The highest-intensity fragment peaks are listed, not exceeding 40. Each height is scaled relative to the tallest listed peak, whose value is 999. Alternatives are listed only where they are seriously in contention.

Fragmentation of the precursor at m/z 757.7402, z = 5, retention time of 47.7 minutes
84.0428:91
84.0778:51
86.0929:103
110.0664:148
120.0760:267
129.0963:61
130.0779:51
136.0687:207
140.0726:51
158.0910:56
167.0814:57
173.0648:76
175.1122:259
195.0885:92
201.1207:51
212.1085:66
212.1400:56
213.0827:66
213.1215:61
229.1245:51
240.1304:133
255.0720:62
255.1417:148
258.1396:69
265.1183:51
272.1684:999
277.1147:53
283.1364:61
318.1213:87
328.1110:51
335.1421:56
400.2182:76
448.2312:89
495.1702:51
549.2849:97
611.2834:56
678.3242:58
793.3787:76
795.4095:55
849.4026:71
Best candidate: DGKVETYFVALDETGHVM[+15.9949]NSGYQTC[+57.0215]AEYDTDPR - low
Labelled peaks: 84.0428: immonium E-18; 84.0778: immonium K-17; 158.0910: y1-17; 175.1122: y1; 255.1417: y2-17; 272.1684: y2; 283.1364: b3-18; 400.2182: b4; 495.1702: int. YDTD; 793.3787: b7

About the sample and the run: Protease used: trypsin.